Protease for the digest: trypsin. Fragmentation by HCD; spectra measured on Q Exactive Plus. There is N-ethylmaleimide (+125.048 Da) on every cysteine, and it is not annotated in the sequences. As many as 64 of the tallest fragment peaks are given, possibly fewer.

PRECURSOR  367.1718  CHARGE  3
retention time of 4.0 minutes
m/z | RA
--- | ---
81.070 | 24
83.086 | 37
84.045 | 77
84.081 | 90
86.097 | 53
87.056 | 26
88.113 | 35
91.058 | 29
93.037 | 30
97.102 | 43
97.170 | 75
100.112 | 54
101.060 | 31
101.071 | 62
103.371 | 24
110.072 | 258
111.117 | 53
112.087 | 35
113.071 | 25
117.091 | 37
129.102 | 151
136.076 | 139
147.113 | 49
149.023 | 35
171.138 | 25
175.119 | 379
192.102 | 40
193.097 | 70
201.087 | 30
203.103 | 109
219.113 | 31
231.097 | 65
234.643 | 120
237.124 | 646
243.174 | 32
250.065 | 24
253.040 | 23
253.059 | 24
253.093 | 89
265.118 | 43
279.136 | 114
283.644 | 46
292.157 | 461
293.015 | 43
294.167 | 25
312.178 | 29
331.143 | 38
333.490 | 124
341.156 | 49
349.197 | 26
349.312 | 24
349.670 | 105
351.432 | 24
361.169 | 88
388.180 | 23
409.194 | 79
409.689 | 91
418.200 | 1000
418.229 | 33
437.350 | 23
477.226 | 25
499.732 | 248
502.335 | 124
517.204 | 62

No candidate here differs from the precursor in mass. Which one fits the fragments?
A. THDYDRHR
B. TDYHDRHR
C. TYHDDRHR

The answer is C. Ion types: b and y; matched: 6 for A, 6 for B and 9 for C.

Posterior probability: 0.99
Labelled peaks:
418.200 → y_6++
237.124 → a_2
292.157 → y_4++
175.119 → y_1
110.072 → immonium H
499.732 → y_7++
136.076 → immonium Y
333.490 → y_7+++
234.643 → y_3++
279.136 → y_6+++
349.670 → y_5++
409.689 → y_6-NH3++
253.093 → int. HD
361.169 → p-H2O+++
409.194 → y_6-H2O++
517.204 → b_4
341.156 → y_5-NH3++
283.644 → y_4-NH3++
265.118 → b_2
112.087 → immonium R-NH3
312.178 → y_2
294.167 → y_2-H2O